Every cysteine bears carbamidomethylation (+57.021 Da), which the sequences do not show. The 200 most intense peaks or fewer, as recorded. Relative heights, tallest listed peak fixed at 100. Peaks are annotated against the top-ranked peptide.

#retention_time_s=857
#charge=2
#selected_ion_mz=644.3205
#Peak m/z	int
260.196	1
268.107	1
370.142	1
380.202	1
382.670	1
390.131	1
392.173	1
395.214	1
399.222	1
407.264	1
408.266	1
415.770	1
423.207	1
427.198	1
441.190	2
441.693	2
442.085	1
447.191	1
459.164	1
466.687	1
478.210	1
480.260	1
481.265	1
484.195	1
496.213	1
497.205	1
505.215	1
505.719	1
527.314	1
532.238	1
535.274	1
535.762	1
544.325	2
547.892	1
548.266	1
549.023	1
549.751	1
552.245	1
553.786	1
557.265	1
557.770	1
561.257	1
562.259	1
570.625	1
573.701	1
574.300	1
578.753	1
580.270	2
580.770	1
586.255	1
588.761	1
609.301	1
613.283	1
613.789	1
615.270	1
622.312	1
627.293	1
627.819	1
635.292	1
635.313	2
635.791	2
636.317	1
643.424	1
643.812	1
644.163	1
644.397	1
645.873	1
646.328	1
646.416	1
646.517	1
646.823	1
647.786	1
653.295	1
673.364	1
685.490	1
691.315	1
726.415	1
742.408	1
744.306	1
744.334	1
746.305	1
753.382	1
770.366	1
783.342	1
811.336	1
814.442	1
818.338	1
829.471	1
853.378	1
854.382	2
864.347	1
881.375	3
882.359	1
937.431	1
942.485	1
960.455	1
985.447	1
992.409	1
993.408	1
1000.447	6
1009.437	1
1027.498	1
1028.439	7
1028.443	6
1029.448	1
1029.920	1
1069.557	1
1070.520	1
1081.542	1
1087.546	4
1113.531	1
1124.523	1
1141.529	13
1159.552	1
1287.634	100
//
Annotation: y2 (260.196), y3 (407.264), y4 (544.325), y5 (673.364), y6 (829.471), y8 (1087.546), b4 (459.164), b5 (615.270), b6 (744.306), b7 (881.375), b7++ (441.190), b8 (1028.443), b9 (1141.529), y8-H2O (1069.557), y8-NH3 (1070.520), y8-H2O++ (535.274), y8-NH3++ (535.762), b7-NH3 (864.347), a7 (853.378), a8 (1000.447), a9 (1113.531), precursor-H2O++ (635.313), precursor (1287.634), internal REH (423.207), b7++ M+1 (441.693), b8 M+1 (1029.448)
Call: AEEEREHFLK, confident, 99%
Formula: C56H86N16O19 | Mass error: +0.7 ppm | Intensity explained: 75% | From protein: Ferritin (SAMN05444388_109126, A0A1M5S586) | Protein's organism: Flavobacterium johnsoniae | Cleavage: one end was not made by the enzyme

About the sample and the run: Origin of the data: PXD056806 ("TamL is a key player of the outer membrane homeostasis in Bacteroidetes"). The sample material stems from Flavobacterium johnsoniae. Experimental condition: medium: CYE medium. Cleavage enzyme: trypsin. Measured on timsTOF Pro.